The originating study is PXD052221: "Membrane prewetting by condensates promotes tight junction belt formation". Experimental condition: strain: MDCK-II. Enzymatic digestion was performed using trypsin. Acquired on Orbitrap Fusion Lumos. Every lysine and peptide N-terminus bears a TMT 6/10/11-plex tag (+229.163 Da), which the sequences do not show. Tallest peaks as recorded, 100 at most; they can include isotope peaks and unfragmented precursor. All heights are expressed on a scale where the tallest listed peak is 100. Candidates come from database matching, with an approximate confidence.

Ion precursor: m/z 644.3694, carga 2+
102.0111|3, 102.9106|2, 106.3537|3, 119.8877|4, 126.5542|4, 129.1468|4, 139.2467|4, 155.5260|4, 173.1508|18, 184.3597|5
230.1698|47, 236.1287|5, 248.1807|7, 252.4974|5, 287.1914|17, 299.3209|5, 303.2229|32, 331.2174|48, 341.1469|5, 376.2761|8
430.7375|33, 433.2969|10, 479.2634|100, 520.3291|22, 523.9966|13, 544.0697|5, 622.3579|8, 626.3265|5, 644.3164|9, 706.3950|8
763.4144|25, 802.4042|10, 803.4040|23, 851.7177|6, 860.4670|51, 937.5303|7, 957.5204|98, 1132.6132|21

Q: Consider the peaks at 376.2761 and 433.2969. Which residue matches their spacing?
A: The gap is 57.0208, which matches glycine (G), residue mass 57.0215.

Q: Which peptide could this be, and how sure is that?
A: TPPGGESGK
Confidence: confident

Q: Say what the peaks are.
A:
376.2761  y(1)
433.2969  y(2)
520.3291  y(3)
706.3950  y(5)
763.4144  y(6)
860.4670  y(7)
430.7375  y(7)^2
957.5204  y(8)
479.2634  y(8)^2
331.2174  b(1)
303.2229  a(1)
341.1469  int. PGGE
230.1698  intact tag

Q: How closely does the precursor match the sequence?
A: Calc. m/z 644.3691, error +0.5 ppm.

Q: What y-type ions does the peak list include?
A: y1, y2, y3, y5, y6, y7 and y8.

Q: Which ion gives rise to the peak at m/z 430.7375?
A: The identity of the m/z 430.7375 peak is y(7)^2: the last 7 residues (PGGESGK), charge 2+.